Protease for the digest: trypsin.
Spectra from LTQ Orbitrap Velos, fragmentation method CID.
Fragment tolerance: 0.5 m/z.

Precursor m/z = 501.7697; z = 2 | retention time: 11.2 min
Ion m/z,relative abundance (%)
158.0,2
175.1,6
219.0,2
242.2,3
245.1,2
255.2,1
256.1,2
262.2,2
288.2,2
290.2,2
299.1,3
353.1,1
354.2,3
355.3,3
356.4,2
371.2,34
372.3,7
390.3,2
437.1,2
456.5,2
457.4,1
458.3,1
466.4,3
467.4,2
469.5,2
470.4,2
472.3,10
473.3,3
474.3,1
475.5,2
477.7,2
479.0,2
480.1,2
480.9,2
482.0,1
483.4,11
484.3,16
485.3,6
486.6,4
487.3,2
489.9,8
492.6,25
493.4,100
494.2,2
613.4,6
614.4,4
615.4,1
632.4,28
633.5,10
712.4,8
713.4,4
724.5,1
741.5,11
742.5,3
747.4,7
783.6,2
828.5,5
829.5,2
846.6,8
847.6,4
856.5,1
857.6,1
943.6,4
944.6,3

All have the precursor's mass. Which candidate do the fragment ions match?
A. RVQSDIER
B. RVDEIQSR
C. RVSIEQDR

The answer is B.

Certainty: very strong, 99%
Peak assignments: y1 (175.1); b2 (256.1); y2 (262.2); b3-NH3 (354.2); b3 (371.2); y3 (390.3); a4 (472.3); b4-NH3 (483.4); prec-H2O²⁺ (492.6); b5 (613.4); y5 (632.4); y5 13C (633.5); b6 (741.5); b6 13C (742.5); y6 (747.4); y7 (846.6); y7 13C (847.6)